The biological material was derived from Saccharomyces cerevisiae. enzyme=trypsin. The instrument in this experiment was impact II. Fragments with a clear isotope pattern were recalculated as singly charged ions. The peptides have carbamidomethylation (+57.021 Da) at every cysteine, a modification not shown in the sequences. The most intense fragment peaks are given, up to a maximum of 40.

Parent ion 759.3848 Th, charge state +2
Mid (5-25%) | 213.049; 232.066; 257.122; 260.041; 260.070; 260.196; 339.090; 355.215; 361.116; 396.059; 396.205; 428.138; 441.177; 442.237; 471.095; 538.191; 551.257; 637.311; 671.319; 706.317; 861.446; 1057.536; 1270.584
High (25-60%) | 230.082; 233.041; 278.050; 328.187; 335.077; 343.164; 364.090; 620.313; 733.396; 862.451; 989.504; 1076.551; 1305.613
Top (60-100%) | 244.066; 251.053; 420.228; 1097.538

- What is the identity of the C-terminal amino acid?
  Lysine, K.

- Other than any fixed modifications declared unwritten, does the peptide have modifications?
  No, none to report.

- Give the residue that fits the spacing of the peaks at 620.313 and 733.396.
  The gap amounts to 113.083; the matching residue is leucine or isoleucine (L/I) at residue mass 113.084.

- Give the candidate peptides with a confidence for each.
  VIDNSGAQLAECIK (secure)

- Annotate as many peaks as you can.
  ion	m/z
y2	260.196
b3	328.187
int(IDN)	343.164
int(AEC)	361.116
y3	420.228
b4	442.237
y5	620.313
y6	733.396
y7	861.446
y9	989.504
y10	1076.551
y12	1305.613